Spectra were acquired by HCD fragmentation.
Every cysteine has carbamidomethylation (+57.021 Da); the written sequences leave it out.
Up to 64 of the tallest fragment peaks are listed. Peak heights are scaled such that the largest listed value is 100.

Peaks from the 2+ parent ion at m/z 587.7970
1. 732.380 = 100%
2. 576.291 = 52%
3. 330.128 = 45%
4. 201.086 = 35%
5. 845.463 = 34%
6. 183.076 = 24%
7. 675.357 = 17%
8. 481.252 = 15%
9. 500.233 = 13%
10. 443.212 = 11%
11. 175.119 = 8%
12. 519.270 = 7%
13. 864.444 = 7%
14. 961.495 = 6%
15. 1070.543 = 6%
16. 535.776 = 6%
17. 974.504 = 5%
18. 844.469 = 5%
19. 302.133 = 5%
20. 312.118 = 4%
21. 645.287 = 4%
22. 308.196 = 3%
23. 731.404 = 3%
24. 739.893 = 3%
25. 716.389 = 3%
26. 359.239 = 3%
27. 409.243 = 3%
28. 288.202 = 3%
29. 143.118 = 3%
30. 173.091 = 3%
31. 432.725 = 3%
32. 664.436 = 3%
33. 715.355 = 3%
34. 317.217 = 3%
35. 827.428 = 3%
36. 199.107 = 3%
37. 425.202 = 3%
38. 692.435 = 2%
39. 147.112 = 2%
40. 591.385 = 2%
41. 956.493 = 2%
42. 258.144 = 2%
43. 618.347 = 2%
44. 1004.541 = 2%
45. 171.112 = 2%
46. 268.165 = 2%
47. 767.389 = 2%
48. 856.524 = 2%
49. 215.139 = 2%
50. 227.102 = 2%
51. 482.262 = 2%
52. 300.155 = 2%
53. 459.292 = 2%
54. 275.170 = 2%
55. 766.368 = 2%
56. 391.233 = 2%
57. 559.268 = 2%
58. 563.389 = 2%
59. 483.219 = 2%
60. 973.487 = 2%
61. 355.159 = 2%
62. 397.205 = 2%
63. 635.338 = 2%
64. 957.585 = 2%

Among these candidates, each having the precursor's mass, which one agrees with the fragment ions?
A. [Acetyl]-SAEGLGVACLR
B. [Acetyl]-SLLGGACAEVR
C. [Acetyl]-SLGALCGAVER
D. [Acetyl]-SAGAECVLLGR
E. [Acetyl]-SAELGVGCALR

E, namely [Acetyl]-SAELGVGCALR.

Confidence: high
Assigned peaks:
143.118 → LG-CO internal
171.112 → LG internal
173.091 → a2
175.119 → y1
183.076 → b2-H2O
201.086 → b2
288.202 → y2
300.155 → ELG internal
302.133 → a3
312.118 → b3-H2O
330.128 → b3
359.239 → y3
425.202 → b4-H2O
443.212 → b4
500.233 → b5
519.270 → y4
559.268 → y5-NH3
576.291 → y5
675.357 → y6
715.355 → y7-NH3
732.380 → y7
845.463 → y8
956.493 → y9-H2O
974.504 → y9